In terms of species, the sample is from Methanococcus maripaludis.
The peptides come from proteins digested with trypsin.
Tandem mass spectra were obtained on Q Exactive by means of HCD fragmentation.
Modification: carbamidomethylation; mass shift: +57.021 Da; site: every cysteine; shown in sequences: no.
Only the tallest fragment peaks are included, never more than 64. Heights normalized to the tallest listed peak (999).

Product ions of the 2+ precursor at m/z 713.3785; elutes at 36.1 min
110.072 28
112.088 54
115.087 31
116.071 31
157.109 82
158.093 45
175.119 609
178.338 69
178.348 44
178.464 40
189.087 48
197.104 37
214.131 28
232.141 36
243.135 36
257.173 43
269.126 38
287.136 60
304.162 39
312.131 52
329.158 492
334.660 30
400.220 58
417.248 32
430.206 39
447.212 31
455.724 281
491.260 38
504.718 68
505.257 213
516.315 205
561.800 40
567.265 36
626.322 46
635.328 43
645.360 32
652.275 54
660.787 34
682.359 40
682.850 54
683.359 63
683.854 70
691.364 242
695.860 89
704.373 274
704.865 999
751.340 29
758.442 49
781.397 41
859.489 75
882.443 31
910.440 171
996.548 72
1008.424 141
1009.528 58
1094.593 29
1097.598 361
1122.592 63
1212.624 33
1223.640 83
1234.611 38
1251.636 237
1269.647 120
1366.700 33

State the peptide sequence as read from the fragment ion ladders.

Precursor m/z 713.3785 at 2+ works out to 1424.742 Da neutral mass.

y ladder (C-terminus first), start = water + proton (19.018):
y1 175.119: +156.101 = R
y2 304.162: +129.043 = E
y3 417.248: +113.086 = L/I
y4 516.315: +99.067 = V
y5 645.360: +129.045 = E
y6 758.442: +113.082 = L/I
y7 859.489: +101.047 = T
y8 996.548: +137.059 = H
y9 1097.598: +101.050 = T
y10 1212.624: +115.026 = D
y11 1269.647: +57.023 = G
MH+ exceeds the last y ion by 156.10, corresponding to R

b ladder, read from the N-terminal end, beginning with a proton (1.007):
b2 214.131: +213.124 = possibly G + R, or N + V (order not shown)
b3 329.158: +115.027 = D
b4 430.206: +101.048 = T
b5 567.265: +137.059 = H
b7 781.397: +214.132 = possibly L/I + T (order not shown)
b8 910.440: +129.043 = E
b10 1122.592: +212.152 = possibly L/I + V (order not shown)
b11 1251.636: +129.044 = E
Whole peptide (MH+, less water) minus the last b ion: 156.10 = R

RGDTHTIEVLER is the matched peptide, and its calculated mass is 1424.737 Da. Note that the steps do not separate L from I.

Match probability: 99%
Explained peaks:
| m/z | ion |
|---|---|
| 175.119 | y1 |
| 304.162 | y2 |
| 417.248 | y3 |
| 516.315 | y4 |
| 645.360 | y5 |
| 758.442 | y6 |
| 859.489 | y7 |
| 996.548 | y8 |
| 1097.598 | y9 |
| 1212.624 | y10 |
| 1269.647 | y11 |
| 635.328 | y11^2+ |
| 214.131 | b2 |
| 329.158 | b3 |
| 430.206 | b4 |
| 567.265 | b5 |
| 334.660 | b6^2+ |
| 781.397 | b7 |
| 910.440 | b8 |
| 455.724 | b8^2+ |
| 505.257 | b9^2+ |
| 1122.592 | b10 |
| 561.800 | b10^2+ |
| 1251.636 | b11 |
| 626.322 | b11^2+ |
| 157.109 | y1-18 |
| 158.093 | y1-17 |
| 287.136 | y2-17 |
| 400.220 | y3-17 |
| 197.104 | b2-17 |
| 312.131 | b3-17 |
| 447.212 | b8-17^2+ |
| 1234.611 | b11-17 |
| 882.443 | a8 |
| 1094.593 | a10 |
| 1223.640 | a11 |
| 704.373 | p-18^2+ |
| 704.865 | p-17^2+ |
| 243.135 | internal-IE |
| 110.072 | immonium H |
| 112.088 | immonium R-17 |